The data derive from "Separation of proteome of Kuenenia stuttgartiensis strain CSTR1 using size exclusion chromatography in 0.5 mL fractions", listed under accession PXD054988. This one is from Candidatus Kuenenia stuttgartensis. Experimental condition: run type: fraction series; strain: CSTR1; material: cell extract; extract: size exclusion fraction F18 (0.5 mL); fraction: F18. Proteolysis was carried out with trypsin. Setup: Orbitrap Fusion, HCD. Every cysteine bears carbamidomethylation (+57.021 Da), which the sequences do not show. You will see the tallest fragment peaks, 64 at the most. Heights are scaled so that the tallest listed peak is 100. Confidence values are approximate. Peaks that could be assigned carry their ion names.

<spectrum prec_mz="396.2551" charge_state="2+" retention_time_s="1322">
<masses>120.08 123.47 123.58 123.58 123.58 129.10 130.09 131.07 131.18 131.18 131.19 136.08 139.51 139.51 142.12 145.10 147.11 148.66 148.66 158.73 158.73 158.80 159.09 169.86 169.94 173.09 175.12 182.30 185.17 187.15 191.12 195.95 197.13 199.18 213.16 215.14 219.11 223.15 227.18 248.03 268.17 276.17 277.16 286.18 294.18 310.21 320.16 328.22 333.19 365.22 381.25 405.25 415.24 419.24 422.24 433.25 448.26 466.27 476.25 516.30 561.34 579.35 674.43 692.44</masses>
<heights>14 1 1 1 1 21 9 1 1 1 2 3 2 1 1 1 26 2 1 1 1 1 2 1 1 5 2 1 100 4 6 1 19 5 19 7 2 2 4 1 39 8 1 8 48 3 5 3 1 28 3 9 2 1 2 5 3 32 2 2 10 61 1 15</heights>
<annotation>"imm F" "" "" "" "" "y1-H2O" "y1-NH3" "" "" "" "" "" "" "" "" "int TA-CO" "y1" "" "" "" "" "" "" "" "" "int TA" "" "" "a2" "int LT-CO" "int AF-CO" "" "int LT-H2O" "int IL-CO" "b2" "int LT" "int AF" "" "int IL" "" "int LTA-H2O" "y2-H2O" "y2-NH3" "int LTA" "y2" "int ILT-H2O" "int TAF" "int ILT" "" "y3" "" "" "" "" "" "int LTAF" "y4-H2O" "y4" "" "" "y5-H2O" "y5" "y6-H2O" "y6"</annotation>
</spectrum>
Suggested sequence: VILTAFK - 99%
Modified residues: none
Calculated mass: 790.4953 Da
Intensity explained: 90%
Source protein: Response regulatory domain-containing protein (KsCSTR_03160, Q1PXZ7)
Protein positions: 19-25
Protein's organism: Kuenenia stuttgartiensis
Measured neutral mass: 790.496 Da